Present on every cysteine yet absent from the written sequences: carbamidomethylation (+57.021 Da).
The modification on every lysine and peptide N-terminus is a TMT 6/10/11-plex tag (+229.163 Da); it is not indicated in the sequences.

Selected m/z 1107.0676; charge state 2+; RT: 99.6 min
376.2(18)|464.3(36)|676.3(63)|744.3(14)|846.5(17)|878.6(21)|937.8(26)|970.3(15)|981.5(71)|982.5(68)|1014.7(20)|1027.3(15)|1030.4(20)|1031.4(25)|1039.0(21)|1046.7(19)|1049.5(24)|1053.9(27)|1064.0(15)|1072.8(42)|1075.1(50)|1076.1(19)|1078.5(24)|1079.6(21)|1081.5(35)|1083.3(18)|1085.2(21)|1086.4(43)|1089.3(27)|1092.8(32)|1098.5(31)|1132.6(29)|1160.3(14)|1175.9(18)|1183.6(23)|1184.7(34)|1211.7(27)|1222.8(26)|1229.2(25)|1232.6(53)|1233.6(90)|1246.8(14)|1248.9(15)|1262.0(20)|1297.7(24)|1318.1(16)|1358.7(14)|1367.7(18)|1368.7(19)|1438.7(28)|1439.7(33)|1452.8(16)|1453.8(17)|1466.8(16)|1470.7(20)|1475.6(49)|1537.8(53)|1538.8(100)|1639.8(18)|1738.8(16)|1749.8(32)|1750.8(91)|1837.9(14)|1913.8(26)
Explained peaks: none made
Putative peptide: not identified
Neutral mass: 2212.121 Da

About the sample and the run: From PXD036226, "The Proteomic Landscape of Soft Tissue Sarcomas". Source organism: Homo sapiens. The sample: material: formalin-fixed paraffin-embedded tumour tissue; clinical group: soft tissue sarcoma; mixed: 10 sarcoma patient samples plus pooled reference; fraction: high-pH fraction 04. Protease used: trypsin. Spectra were recorded on Orbitrap Fusion Lumos using CID fragmentation. Fragment tolerance: 0.5 m/z.